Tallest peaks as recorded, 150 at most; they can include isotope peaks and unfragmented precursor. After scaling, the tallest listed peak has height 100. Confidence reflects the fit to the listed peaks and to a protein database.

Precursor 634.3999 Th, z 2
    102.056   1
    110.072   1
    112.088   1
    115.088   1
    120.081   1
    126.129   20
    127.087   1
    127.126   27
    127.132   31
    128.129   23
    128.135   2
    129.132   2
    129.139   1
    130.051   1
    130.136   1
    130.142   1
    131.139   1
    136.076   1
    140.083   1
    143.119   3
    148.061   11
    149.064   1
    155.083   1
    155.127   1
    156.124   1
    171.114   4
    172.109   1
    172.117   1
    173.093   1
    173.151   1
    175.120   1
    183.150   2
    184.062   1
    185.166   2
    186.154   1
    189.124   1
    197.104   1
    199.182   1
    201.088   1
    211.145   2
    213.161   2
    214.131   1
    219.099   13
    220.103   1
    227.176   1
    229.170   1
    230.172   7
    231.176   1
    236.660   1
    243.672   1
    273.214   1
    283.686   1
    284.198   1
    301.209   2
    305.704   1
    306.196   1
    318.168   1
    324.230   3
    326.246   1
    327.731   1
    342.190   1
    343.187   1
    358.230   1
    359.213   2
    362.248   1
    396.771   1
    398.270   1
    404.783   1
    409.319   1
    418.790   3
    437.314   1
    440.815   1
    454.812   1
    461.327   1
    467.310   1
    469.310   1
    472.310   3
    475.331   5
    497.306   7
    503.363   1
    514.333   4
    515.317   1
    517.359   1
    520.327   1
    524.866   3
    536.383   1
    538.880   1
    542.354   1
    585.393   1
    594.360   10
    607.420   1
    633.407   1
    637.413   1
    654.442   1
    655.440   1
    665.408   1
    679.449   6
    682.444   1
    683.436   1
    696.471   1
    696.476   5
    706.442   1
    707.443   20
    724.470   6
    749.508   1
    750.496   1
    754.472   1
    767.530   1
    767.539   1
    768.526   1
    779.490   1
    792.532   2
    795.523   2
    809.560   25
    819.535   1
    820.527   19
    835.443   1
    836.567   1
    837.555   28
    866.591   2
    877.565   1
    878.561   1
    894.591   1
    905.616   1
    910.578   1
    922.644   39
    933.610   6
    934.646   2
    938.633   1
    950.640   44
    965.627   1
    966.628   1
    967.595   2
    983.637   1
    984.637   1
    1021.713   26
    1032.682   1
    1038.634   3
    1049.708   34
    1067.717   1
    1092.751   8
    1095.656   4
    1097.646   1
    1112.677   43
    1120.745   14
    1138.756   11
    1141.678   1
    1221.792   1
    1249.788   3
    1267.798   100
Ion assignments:
148.06,y1 +E
219.10,y2 +A
318.17,y3 +V
754.47,y7
910.58,y8 +R
967.60,y9 +G
301.21,b1 +[+229.1629]-A
358.23,b2 +G
514.33,b3 +R
724.47,b5 +PL
837.56,b6 +L
950.64,b7 +I
1049.71,b8 +V
1120.75,b9 +A
130.05,y1-H2O
201.09,y2-H2O
497.31,b3-NH3
594.36,b4-NH3
707.44,b5-NH3
820.53,b6-NH3
933.61,b7-NH3
467.31,b7-NH3²⁺
1032.68,b8-NH3
273.21,a1
696.48,a5
809.56,a6
922.64,a7
1021.71,a8
1092.75,a9
1267.80,parent
143.12,internal-VA-CO
171.11,internal-VA
183.15,internal-PL-CO
185.17,internal-IV-CO
199.18,internal-LL-CO
211.15,internal-PL
213.16,internal-IV
214.13,internal-GR
227.18,internal-LL
284.20,internal-IVA
324.23,internal-PLL
326.25,internal-LIV
437.31,internal-PLLI
536.38,internal-PLLIV
607.42,internal-PLLIVA
102.06,E immonium
112.09,R-NH3 immonium
230.17,intact tag
126.13,tag reporter
127.13,tag reporter
127.13,tag reporter
128.13,tag reporter
128.14,tag reporter
129.13,tag reporter
129.14,tag reporter
130.14,tag reporter
130.14,tag reporter
131.14,tag reporter
149.06,y1 isotope
172.12,internal-VA isotope
220.10,y2 isotope
231.18,intact tag isotope
Peptide call: [+229.1629]-AGRPLLIVAE
How sure: very strong
PTMs: a TMT 6/10/11-plex tag on the N-terminus; Elemental formula: C55[13C]4H103N14[15N]O15; Monoisotopic mass: 1266.7863 Da; Intensity explained: 81%; Organism: Cupriavidus necator; Observed mass: 1266.785 Da; Termini: one end was not made by the enzyme; Stretches of unproven order: P4-L5

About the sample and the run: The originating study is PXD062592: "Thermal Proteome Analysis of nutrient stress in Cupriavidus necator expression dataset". Source species: Cupriavidus necator H16. Proteolytic enzyme: trypsin. Instrument for these spectra: Q Exactive. These are deconvoluted peaks, so an ion of higher charge, the precursor included, can appear at its 1+ m/z.